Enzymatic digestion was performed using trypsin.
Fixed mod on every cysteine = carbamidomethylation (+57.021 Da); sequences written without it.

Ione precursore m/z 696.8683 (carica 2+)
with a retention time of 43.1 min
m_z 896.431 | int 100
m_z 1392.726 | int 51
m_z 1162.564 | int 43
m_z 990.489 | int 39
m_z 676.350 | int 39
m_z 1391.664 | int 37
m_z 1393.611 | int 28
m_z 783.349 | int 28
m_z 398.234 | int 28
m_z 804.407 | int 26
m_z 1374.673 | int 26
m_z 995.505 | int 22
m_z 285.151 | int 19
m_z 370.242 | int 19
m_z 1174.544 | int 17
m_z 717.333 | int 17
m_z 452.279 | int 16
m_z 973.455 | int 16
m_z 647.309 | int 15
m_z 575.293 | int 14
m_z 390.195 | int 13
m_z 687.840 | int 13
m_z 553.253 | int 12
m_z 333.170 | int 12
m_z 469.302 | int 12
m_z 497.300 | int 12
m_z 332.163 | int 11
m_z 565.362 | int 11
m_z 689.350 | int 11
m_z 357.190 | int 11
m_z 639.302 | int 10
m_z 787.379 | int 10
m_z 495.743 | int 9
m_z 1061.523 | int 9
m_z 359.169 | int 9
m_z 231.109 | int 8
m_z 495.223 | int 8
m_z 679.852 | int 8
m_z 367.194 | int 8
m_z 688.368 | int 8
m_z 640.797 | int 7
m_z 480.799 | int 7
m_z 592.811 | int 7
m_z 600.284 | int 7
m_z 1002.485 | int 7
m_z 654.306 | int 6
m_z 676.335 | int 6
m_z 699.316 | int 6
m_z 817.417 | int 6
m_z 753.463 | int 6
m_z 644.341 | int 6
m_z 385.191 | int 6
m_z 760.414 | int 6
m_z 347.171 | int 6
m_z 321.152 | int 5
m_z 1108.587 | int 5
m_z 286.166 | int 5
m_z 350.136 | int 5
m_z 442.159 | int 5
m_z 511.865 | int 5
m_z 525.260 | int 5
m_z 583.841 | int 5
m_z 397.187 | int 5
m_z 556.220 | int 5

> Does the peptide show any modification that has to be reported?
None to report.

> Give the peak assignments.
y3 +ENK (390.20) | y4 +Y (553.25) | y5 +T (654.31) | y6 +E (783.35) | y7 +I (896.43) | y8 +V (995.51) | y9 +L (1108.59) | b3 +LGN (285.15) | b4 +L (398.23) | b5 +V (497.30) | a4 (370.24) | precursor-NH3++ (688.37) | precursor (1392.73)

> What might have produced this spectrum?
LGNLVIETYENK 99%